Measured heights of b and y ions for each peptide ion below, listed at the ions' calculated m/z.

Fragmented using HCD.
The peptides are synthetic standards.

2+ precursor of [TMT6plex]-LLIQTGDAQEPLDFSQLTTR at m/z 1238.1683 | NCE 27
343.254 500 b1
456.338 999 b2
569.422 999 b3
697.481 500 b4
852.457 999 y7
970.577 999 b7
1177.621 500 y10

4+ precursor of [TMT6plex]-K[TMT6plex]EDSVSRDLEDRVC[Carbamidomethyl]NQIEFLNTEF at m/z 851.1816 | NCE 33
166.086 216 y1
295.129 51 y2
358.739 10 b2^2
396.177 41 y3
416.252 62 b3^2
459.258 31 b8^3
510.219 10 y4
539.966 21 b10^3
578.309 72 b11^3
630.342 10 b12^3
630.869 21 b7^2
688.383 113 b8^2
716.471 21 b2
754.723 41 b15^3
797.409 144 b16^3
809.446 72 b10^2
831.498 155 b3
835.104 165 b17^3
866.960 165 b11^2
878.118 999 b18^3
927.141 906 b19^3
964.836 577 b20^3
1002.850 577 b21^3
1036.533 93 b22^3
1079.547 72 b23^3
1316.674 21 b18^2

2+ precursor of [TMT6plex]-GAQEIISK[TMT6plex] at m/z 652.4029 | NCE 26
287.192 210 b1
358.229 450 b2
376.276 569 y1
463.308 999 y2
486.287 290 b3
576.392 799 y3
615.330 819 b4
689.476 699 y4
728.414 729 b5
818.518 340 y5
841.498 759 b6
928.530 250 b7
946.577 470 y6
1017.614 160 y7

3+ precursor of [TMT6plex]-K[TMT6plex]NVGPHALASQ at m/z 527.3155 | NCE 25
147.076 715 y1
234.108 580 y2
305.146 94 y3
429.284 81 b4^2
546.340 580 b6^2
581.858 675 b7^2
638.401 688 b8^2
673.919 999 b9^2
717.435 553 b10^2

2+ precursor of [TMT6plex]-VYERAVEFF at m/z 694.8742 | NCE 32
166.086 120 y1
313.155 170 y2
329.239 200 b1
389.226 100 b4^2
424.745 30 b5^2
474.279 80 b6^2
492.302 50 b2
538.801 549 b7^2
612.335 300 b8^2
621.345 999 b3
768.404 120 y6
777.446 20 b4
897.446 40 y7
947.551 20 b6
1060.510 320 y8
1076.594 70 b7

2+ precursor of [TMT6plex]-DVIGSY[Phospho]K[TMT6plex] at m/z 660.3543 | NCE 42
345.197 999 b1
376.276 190 y1
444.266 589 b2
557.350 260 b3
614.371 110 b4
619.305 70 y2
701.403 90 b5
706.337 80 y3
763.359 280 y4
876.443 110 y5
944.433 20 b6
975.511 70 y6

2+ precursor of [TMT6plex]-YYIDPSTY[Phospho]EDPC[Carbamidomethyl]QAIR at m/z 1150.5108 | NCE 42
175.119 210 y1
288.203 30 y2
359.240 40 y3
393.234 509 b1
487.299 40 y4
556.297 330 b2
647.329 20 y5
669.381 80 b3
744.382 999 y6
784.408 340 b4
859.409 20 y7
1516.614 20 y12

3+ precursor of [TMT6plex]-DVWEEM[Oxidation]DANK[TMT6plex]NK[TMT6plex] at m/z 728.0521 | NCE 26
345.197 170 b1
376.276 60 y1
424.292 40 y3^2
444.266 140 b2
481.313 60 y4^2
490.319 80 y2
516.832 999 y5^2
574.345 80 y6^2
630.345 60 b3
647.863 80 y7^2
712.384 60 y8^2
759.387 110 b4
776.906 60 y9^2
869.945 110 y10^2
888.430 90 b5
919.480 70 y11^2
1150.492 180 b7

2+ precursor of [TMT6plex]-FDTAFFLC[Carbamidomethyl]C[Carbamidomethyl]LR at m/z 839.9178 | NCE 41
175.119 669 y1
288.203 150 y2
377.239 230 b1
448.234 140 y3
492.266 779 b2
593.313 350 b3
608.264 140 y4
664.350 769 b4
721.348 110 y5
811.419 999 b5
868.417 130 y6
958.487 529 b6
1015.485 130 y7
1071.571 140 b7
1086.522 150 y8
1187.570 500 y9
1231.602 30 b8
1302.597 140 y10

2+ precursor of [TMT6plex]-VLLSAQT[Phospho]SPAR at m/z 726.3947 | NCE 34
175.119 370 y1
246.156 40 y2
329.239 999 b1
343.209 390 y3
430.241 619 y4
442.323 569 b2
555.407 380 b3
642.439 250 b4
713.476 200 b5
841.534 170 b6
1010.467 30 y9

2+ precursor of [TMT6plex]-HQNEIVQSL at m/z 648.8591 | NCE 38
110.071 110 H immonium
132.102 80 y1
219.134 90 y2
347.193 30 y3
367.229 120 b1
369.690 999 b4^2
426.232 190 b5^2
475.766 20 b6^2
495.288 80 b2
609.331 50 b3
738.373 340 b4
851.457 210 b5
950.526 100 b6
1078.584 10 b7

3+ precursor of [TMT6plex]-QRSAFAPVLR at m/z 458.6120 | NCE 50
120.081 999 F immonium
175.119 739 y1
242.666 30 y4^2
257.669 190 b2^2
288.203 120 y2
301.185 100 b3^2
336.703 160 b4^2
358.229 240 b1
387.271 100 y3
410.237 250 b5^2
445.756 90 b6^2
484.324 200 y4
494.282 20 b7^2
555.361 80 y5
601.362 20 b3
672.399 70 b4
702.430 50 y6
773.467 30 y7
819.467 110 b5
860.499 30 y8
890.505 30 b6